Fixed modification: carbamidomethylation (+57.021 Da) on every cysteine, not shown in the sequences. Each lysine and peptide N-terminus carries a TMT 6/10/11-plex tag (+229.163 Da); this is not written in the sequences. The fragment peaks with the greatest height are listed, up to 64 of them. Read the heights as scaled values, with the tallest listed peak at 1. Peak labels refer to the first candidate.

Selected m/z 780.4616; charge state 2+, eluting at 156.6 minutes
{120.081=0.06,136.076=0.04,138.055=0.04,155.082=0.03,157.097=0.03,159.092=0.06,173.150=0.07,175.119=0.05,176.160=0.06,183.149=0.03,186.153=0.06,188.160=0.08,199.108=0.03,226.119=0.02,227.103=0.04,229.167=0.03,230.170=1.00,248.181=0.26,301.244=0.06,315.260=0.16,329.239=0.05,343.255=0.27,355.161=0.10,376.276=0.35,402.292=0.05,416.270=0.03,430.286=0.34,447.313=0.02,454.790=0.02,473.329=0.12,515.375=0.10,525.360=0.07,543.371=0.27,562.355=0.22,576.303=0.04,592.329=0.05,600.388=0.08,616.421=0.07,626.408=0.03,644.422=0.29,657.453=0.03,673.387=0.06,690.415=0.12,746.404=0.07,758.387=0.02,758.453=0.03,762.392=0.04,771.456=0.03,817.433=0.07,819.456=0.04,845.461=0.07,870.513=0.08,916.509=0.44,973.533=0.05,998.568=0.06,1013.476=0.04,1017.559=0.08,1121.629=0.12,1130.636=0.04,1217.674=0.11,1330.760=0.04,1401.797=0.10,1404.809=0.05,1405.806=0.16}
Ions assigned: 376.276 (y1 +K); 562.355 (y2 +W); 690.415 (y3 +Q); 819.456 (y4 +E); 916.509 (y5 +P); 1017.559 (y6 +T); 1130.636 (y7 +L); 1217.674 (y8 +S); 343.255 (b1 +L); 430.286 (b2 +S); 543.371 (b3 +L); 644.422 (b4 +T); 870.513 (b6 +PE); 998.568 (b7 +Q); 673.387 (y3-17); 525.360 (b3-18); 626.408 (b4-18); 315.260 (a1); 402.292 (a2); 515.375 (a3); 616.421 (a4); 771.456 (parent-18^2); 199.108 (internal TP); 227.103 (internal PE); 355.161 (internal PEQ); 159.092 (Imm-W); 230.170 (whole tag)
Ranked matches:
  LSLTPEQWK | 0.99
PTMs: only the fixed ones
Chemical formula: C67[13C]8H120N14[15N]2O19
Explained intensity: 67%
Cleavages seen: 8 of 8
Residues whose order the peaks leave open: none

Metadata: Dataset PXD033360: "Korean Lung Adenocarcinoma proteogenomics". Sample: Homo sapiens. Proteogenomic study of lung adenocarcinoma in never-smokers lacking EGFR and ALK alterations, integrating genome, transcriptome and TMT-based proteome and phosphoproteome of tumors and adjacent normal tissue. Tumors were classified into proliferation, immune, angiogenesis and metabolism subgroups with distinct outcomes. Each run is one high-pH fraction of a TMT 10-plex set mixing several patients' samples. Recorded for this sample: material: lung tissue; clinical group: never-smoker lung adenocarcinoma without EGFR or ALK alteration; extract: tryptic peptides, high-pH reversed-phase fraction, global proteome; fraction: 19. The proteins were cleaved with trypsin. Acquired on Q Exactive with HCD.